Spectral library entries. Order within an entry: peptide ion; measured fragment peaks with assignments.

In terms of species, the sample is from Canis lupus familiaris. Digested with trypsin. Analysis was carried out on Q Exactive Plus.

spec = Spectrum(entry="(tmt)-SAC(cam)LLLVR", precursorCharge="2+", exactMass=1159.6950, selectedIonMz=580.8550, peak_list=[(102.055, 0.041), (110.072, 0.246), (112.087, 0.086, "imm(R-NH3)"), (115.087, 0.067), (116.017, 0.051), (116.071, 0.103), (120.081, 0.181), (133.043, 0.089, "imm(C(cam))"), (136.076, 0.139), (142.098, 0.070), (158.092, 0.168, "y1-NH3"), (173.149, 0.143), (175.119, 0.937, "y1"), (175.155, 0.053), (176.159, 0.060), (185.165, 0.042), (186.153, 0.108), (188.160, 0.091), (213.160, 0.040), (227.102, 0.056), (227.175, 0.038), (229.167, 0.039), (230.170, 1.000, "intact tag"), (248.180, 0.318), (257.161, 0.145, "y2-NH3"), (272.191, 0.046), (274.187, 0.063, "y2"), (287.190, 0.048), (289.206, 0.081, "a1"), (317.203, 0.116, "b1"), (331.181, 0.052), (331.218, 0.205), (345.160, 0.044, "internal-AC(cam)L"), (360.244, 0.039, "a2"), (370.246, 0.061, "y3-NH3"), (374.223, 0.048), (376.276, 0.174), (387.207, 0.041, "internal-C(cam)LL"), (388.238, 0.089, "b2"), (390.255, 0.174), (400.238, 0.129), (418.250, 0.693), (447.313, 0.045), (500.356, 0.056, "y4"), (520.275, 0.049, "a3"), (535.310, 0.043), (548.269, 0.337, "b3"), (553.318, 0.550), (563.299, 0.064), (571.851, 0.058, "prec-H2O^2"), (633.359, 0.107, "a4"), (661.353, 0.478, "b4"), (746.442, 0.065, "a5"), (773.462, 0.074, "y6"), (774.438, 0.565, "b5"), (844.508, 0.107, "y7"), (887.520, 0.249, "b6"), (931.537, 0.131), (986.579, 0.089, "b7"), (987.570, 0.043), (1001.560, 0.056), (1002.569, 0.227), (1003.573, 0.314), (1004.574, 0.465)])
Match confidence: very strong

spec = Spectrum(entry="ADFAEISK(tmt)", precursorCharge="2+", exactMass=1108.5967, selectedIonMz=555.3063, peak_list=[(102.055, 0.022, "imm(E)"), (103.055, 0.033), (120.081, 1.000, "imm(F)"), (141.066, 0.039), (159.077, 0.026, "a2"), (173.092, 0.028, "internal-AE-CO"), (173.150, 0.014), (175.119, 0.032), (187.071, 0.070, "b2"), (191.118, 0.089, "internal-FA-CO"), (197.128, 0.025), (201.087, 0.079, "internal-AE"), (213.087, 0.015), (215.139, 0.021), (219.113, 0.100, "internal-FA"), (230.170, 0.131, "intact tag"), (235.107, 0.043, "internal-DF-CO"), (245.092, 0.013), (263.102, 0.046, "internal-DF"), (271.090, 0.015), (273.086, 0.010), (288.134, 0.032), (298.100, 0.014), (301.206, 0.020), (306.146, 0.015, "a3"), (316.132, 0.025, "b3-H2O"), (334.140, 0.173, "b3"), (348.155, 0.038, "internal-FAE"), (359.172, 0.023), (362.135, 0.019), (376.275, 0.139, "y1"), (377.181, 0.014, "a4"), (387.158, 0.013), (405.177, 0.034, "b4"), (414.292, 0.015), (462.306, 0.024), (463.180, 0.015, "internal-DFAE"), (463.308, 0.513, "y2"), (534.219, 0.022, "b5"), (576.391, 0.256, "y3"), (598.377, 0.021), (687.423, 0.035, "y4-H2O"), (698.381, 0.020), (705.434, 0.159, "y4"), (776.471, 0.082, "y5"), (956.555, 0.016), (957.541, 0.017)])
Match confidence: very strong

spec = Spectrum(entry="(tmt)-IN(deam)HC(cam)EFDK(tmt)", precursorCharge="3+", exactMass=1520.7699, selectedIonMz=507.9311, peak_list=[(102.055, 0.082, "imm(E)"), (110.072, 1.000, "imm(H)"), (116.017, 0.121), (120.081, 0.199, "imm(F)"), (133.043, 0.692, "imm(C(cam))"), (144.011, 0.026), (155.093, 0.021), (171.076, 0.024), (173.150, 0.043), (175.119, 0.038), (186.154, 0.033), (199.053, 0.035), (199.071, 0.047), (213.088, 0.030), (221.161, 0.023), (225.098, 0.035, "internal-N(deam)H-CO"), (229.167, 0.021), (230.170, 0.559, "intact tag"), (231.113, 0.029), (236.066, 0.022), (248.181, 0.078), (253.093, 0.029, "internal-N(deam)H"), (262.085, 0.101, "internal-C(cam)E-CO"), (275.171, 0.045), (284.176, 0.161), (289.168, 0.033, "b3-H2O^2"), (290.080, 0.103, "internal-C(cam)E"), (297.682, 0.040), (298.173, 0.200, "b3^2"), (306.687, 0.188), (307.145, 0.026), (315.259, 0.073, "a1"), (322.187, 0.022), (323.679, 0.030), (332.684, 0.206), (343.255, 0.103, "b1"), (355.186, 0.037), (360.281, 0.055), (364.191, 0.314), (369.185, 0.022, "b4-H2O^2"), (376.276, 0.499, "y1"), (378.189, 0.174, "b4^2"), (386.298, 0.038), (393.233, 0.028), (397.206, 0.082), (428.713, 0.066), (442.710, 0.125, "b5^2"), (457.279, 0.045), (458.281, 0.927, "b2"), (491.303, 0.364, "y2"), (501.930, 0.031, "prec-H2O^3"), (502.251, 0.025, "prec-NH3^3"), (567.345, 0.164, "a3"), (577.329, 0.047, "b3-H2O"), (594.349, 0.025), (595.340, 0.383, "b3"), (636.281, 0.072), (638.372, 0.385, "y3"), (684.336, 0.030), (749.403, 0.076, "y4-H2O"), (767.413, 0.172, "y4"), (774.348, 0.033), (825.356, 0.031), (927.441, 0.057, "y5")])
Match confidence: very strong

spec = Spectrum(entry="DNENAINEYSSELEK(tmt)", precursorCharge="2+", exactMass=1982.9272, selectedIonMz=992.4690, peak_list=[(102.055, 0.070, "imm(E)"), (110.071, 0.114), (136.075, 0.125, "imm(Y)"), (138.055, 0.989), (144.065, 0.111), (158.092, 0.087), (168.066, 0.240), (173.149, 0.102), (175.119, 0.103), (185.056, 0.110), (186.075, 0.175), (186.152, 0.070), (204.087, 0.281), (213.050, 0.110, "b2-NH3"), (216.097, 0.101, "internal-NE-CO"), (226.082, 0.112, "internal-NE-H2O"), (230.077, 0.360, "b2"), (230.170, 0.971, "intact tag"), (244.092, 0.268, "internal-NE"), (248.180, 0.384), (274.091, 0.079), (299.170, 0.119, "internal-NAI"), (315.128, 0.097, "internal-ENA"), (324.081, 0.076), (341.108, 0.073, "b3-H2O"), (342.093, 0.147, "b3-NH3"), (359.120, 0.213, "b3"), (366.138, 0.069), (369.104, 0.099), (375.270, 0.082), (376.275, 1.000, "y1"), (392.225, 0.080), (438.125, 0.074), (440.138, 0.076), (456.134, 0.130, "b4-NH3"), (473.162, 0.197, "b4"), (492.133, 0.127), (499.177, 0.075), (505.318, 0.462, "y2"), (509.161, 0.108), (510.146, 0.075), (526.190, 0.097, "b5-H2O"), (527.174, 0.277, "b5-NH3"), (544.198, 0.839, "b5"), (595.237, 0.093), (612.263, 0.083), (618.400, 0.431, "y3"), (640.260, 0.093, "b6-NH3"), (657.276, 0.123, "b6"), (747.440, 0.181, "y4"), (834.474, 0.488, "y5"), (921.509, 0.675, "y6"), (942.504, 0.080), (947.458, 0.077), (1084.572, 0.583, "y7"), (1085.559, 0.144), (1195.598, 0.073, "y8-H2O"), (1213.627, 0.243, "y8"), (1214.593, 0.134), (1308.760, 0.143), (1310.635, 0.115, "y9-NH3"), (1327.659, 0.759, "y9"), (1440.743, 0.234, "y10"), (1441.721, 0.139)])
Match confidence: very strong

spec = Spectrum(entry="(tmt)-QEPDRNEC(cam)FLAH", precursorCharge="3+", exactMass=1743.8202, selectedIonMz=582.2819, peak_list=[(101.071, 0.044, "imm(Q)"), (102.055, 0.039, "imm(E)"), (110.071, 0.961, "imm(H)"), (112.087, 0.041, "imm(R-NH3)"), (115.087, 0.027), (116.017, 0.038), (116.071, 0.025), (120.081, 0.255, "imm(F)"), (133.043, 0.109, "imm(C(cam))"), (136.076, 0.040), (156.077, 1.000, "y1"), (158.092, 0.042), (173.149, 0.058), (175.119, 0.159), (186.153, 0.039), (209.103, 0.073, "y2-H2O"), (227.114, 0.160, "y2"), (230.170, 0.437, "intact tag"), (248.180, 0.173), (272.136, 0.024, "internal-DR"), (278.150, 0.030), (315.258, 0.027), (330.234, 0.032, "a1"), (343.254, 0.031), (358.228, 0.072, "b1"), (362.202, 0.024), (365.237, 0.056), (376.275, 0.164), (390.200, 0.047), (459.271, 0.027, "a2"), (487.267, 0.097, "b2"), (504.336, 0.024), (510.266, 0.041), (535.775, 0.048), (541.262, 0.026, "b7-NH3^2"), (548.266, 0.032), (549.770, 0.080, "b7^2"), (550.781, 0.242), (564.353, 0.071), (573.319, 0.027), (574.326, 0.039), (584.282, 0.050), (591.296, 0.032), (603.326, 0.038), (615.790, 0.075), (629.786, 0.198, "b8^2"), (689.322, 0.204), (691.364, 0.041), (699.349, 0.060, "b4"), (703.321, 0.212, "b9^2"), (704.451, 0.027), (745.865, 0.102), (759.864, 0.149, "b10^2"), (775.490, 0.026), (795.381, 0.115, "b11^2"), (804.451, 0.029), (821.388, 0.047), (935.503, 0.026), (1005.510, 0.029), (1006.545, 0.034), (1007.541, 0.045), (1008.533, 0.072), (1009.544, 0.152), (1010.557, 0.162)])
Match confidence: very strong

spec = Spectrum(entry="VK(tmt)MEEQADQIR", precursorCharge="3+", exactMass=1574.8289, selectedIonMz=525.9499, peak_list=[(101.071, 0.182, "imm(Q)"), (102.055, 0.574, "imm(E)"), (104.053, 0.665, "imm(M)"), (110.071, 0.115), (133.043, 0.169), (158.092, 0.108, "y1-NH3"), (175.119, 0.424, "y1"), (188.074, 0.070), (195.076, 0.053), (213.087, 0.053), (229.169, 0.054, "b2^2"), (230.170, 0.750, "intact tag"), (233.095, 0.169, "internal-ME-CO"), (240.098, 0.119, "internal-EQ-H2O"), (241.081, 0.083, "internal-EE-H2O"), (244.092, 0.091, "internal-DQ"), (248.180, 0.285), (258.109, 0.054, "internal-EQ"), (259.092, 0.058, "internal-EE"), (261.090, 0.164, "internal-ME"), (271.177, 0.064, "y2-NH3"), (288.202, 0.096, "y2"), (313.243, 0.064), (315.130, 0.093, "internal-QAD"), (330.270, 0.113), (356.691, 0.086, "y6-H2O^2"), (369.139, 0.057), (376.274, 0.077), (386.260, 1.000), (388.554, 0.091), (399.234, 0.097, "y3-NH3"), (416.261, 0.439, "y3"), (457.333, 0.920, "b2"), (488.254, 0.110), (489.306, 0.091, "internal-K(tmt)M"), (504.643, 0.157), (517.300, 0.121), (531.289, 0.283, "y4"), (557.278, 0.066), (560.379, 0.056, "a3"), (575.288, 0.118), (588.375, 0.252, "b3"), (602.325, 0.474, "y5"), (618.346, 0.089, "internal-K(tmt)ME"), (646.340, 0.059), (679.399, 0.051), (689.425, 0.066, "a4"), (704.329, 0.131), (712.372, 0.063, "y6-H2O"), (713.358, 0.177, "y6-NH3"), (717.417, 0.169, "b4"), (730.383, 0.381, "y6"), (738.885, 0.057, "y10^2"), (739.391, 0.066, "y10^2 13C"), (773.353, 0.075), (791.362, 0.065), (841.416, 0.100, "y7-H2O"), (842.396, 0.078, "y7-NH3"), (846.458, 0.080, "b5"), (859.425, 0.306, "y7"), (860.400, 0.219), (923.397, 0.062), (970.453, 0.072, "y8-H2O"), (988.466, 0.112, "y8")])
Match confidence: very strong